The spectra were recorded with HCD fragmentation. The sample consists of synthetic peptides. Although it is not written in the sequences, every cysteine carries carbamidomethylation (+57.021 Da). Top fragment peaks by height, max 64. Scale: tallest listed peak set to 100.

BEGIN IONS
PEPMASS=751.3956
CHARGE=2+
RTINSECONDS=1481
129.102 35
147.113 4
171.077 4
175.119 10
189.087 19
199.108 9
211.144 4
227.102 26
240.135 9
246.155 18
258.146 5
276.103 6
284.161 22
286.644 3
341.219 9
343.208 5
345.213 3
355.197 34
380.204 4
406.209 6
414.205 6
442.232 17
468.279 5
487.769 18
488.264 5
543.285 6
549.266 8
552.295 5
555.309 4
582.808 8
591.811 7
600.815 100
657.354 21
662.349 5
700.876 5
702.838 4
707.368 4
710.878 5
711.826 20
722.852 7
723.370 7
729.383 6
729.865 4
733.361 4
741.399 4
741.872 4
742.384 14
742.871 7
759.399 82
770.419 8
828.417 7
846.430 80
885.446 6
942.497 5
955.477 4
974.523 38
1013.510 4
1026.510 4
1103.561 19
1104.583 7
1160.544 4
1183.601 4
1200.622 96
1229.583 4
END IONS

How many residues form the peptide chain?
A total of 14 residues.

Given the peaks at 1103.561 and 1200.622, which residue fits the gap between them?
The separation is 97.061, consistent with proline (P) at residue mass 97.053.

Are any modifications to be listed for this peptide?
No, nothing to report.

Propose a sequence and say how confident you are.
1. TSLPEKSPLSSEAR: 0.99

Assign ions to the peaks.
| m/z | ion |
|---|---|
| 171.077 | b2-H2O |
| 175.119 | y1 |
| 189.087 | b2 |
| 199.108 | int PE-CO |
| 211.144 | int LP |
| 227.102 | int PE |
| 240.135 | int EK-H2O |
| 246.155 | y2 |
| 258.146 | int EK |
| 284.161 | b3-H2O |
| 355.197 | int PEK |
| 380.204 | y7 2+ |
| 442.232 | int PEKS |
| 468.279 | int LPEK |
| 487.769 | y9 2+ |
| 543.285 | y10-H2O 2+ |
| 549.266 | y5 |
| 552.295 | y10 2+ |
| 591.811 | y11-H2O 2+ |
| 600.815 | y11 2+ |
| 657.354 | y12 2+ |
| 662.349 | y6 |
| 700.876 | y13 2+ |
| 741.399 | y7-H2O |
| 742.384 | p-H2O 2+ |
| 742.871 | p-NH3 2+ |
| 759.399 | y7 |
| 828.417 | y8-H2O |
| 846.430 | y8 |
| 974.523 | y9 |
| 1103.561 | y10 |
| 1183.601 | y11-NH3 |
| 1200.622 | y11 |

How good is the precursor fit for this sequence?
The error is -1.2 ppm relative to the theoretical m/z of 751.3965.

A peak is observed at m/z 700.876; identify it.
Peak at m/z 700.876, assigned y13 2+: the last 13 residues (SLPEKSPLSSEAR), charge 2+.

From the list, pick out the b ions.
b2.

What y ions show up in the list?
y1, y2, y5, y6, y7, y8, y9, y10, y11, y12 and y13.